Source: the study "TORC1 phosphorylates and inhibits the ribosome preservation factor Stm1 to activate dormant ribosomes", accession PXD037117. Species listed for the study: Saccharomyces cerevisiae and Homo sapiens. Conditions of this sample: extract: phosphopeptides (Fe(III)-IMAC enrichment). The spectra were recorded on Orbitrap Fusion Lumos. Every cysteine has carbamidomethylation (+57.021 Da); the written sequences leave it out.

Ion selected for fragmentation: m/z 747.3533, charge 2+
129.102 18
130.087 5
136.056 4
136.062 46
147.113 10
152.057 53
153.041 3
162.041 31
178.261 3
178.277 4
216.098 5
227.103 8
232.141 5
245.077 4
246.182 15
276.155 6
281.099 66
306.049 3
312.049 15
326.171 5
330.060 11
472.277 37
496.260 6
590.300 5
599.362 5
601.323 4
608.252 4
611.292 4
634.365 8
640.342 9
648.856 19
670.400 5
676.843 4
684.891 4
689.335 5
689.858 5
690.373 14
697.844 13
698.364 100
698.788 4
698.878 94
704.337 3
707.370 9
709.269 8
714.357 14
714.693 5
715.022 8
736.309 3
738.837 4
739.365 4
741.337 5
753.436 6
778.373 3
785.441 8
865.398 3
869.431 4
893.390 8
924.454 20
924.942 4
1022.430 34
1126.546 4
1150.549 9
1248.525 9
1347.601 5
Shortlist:
- AARQS(ph)DALEPEVK | 99%
Mass error: -0.2 ppm
Intensity explained: 37%
Backbone bonds with an ion: 5 of 12
Observed mass: 1492.692 Da
Stretches of unproven order: A1-D6, A7-L8, P10-E11
Marked peaks: [(147.11, "y1"), (246.18, "y2"), (472.28, "y4"), (601.32, "y5"), (785.44, "y7"), (709.27, "b6"), (893.39, "b8"), (1022.43, "b9"), (1248.53, "b11"), (1347.60, "b12"), (129.10, "y1-H2O"), (130.09, "y1-NH3"), (496.26, "b5-H3PO4"), (611.29, "b6-H3PO4"), (924.45, "b9-H3PO4"), (1150.55, "b11-H3PO4"), (865.40, "a8"), (698.36, "parent-H3PO4++"), (738.84, "parent-NH3++"), (326.17, "internal-PEV")]